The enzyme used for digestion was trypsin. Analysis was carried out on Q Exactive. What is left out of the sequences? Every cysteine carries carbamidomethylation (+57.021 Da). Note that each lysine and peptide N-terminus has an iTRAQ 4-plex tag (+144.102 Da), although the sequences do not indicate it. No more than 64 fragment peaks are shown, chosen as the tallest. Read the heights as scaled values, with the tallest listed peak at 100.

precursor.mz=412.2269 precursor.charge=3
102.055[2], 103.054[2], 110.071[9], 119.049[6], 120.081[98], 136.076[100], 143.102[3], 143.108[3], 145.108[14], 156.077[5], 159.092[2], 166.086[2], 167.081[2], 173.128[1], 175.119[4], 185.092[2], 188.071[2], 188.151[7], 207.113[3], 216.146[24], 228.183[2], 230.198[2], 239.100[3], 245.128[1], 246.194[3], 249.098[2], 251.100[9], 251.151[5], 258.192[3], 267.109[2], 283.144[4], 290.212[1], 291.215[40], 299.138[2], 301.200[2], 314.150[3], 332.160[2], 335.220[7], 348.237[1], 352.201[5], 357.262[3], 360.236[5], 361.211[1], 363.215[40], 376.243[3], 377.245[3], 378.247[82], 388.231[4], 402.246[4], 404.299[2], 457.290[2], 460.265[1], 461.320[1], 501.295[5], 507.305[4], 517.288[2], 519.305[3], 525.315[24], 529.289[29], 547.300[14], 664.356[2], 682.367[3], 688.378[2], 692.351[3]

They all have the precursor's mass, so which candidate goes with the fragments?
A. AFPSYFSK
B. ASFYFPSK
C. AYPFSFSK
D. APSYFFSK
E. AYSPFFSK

A, AFPSYFSK. The matched b and y ions number 8 for A, 3 for B, 4 for C, 4 for D and 4 for E.

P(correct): 99%
Fragment matches: immonium F 120.081; immonium Y 136.076; cleaved tag 145.108; internal PS-H2O 167.081; internal PS 185.092; a1 188.151; b1 216.146; internal FP 245.128; y1 291.215; internal FPS-H2O 314.150; internal FPS 332.160; a2 335.220; y2-H2O 360.236; b2 363.215; y2 378.247; b3 460.265; y3-H2O 507.305; a4 519.305; y3 525.315; b4-H2O 529.289; b4 547.300; y4 688.378; b5-H2O 692.351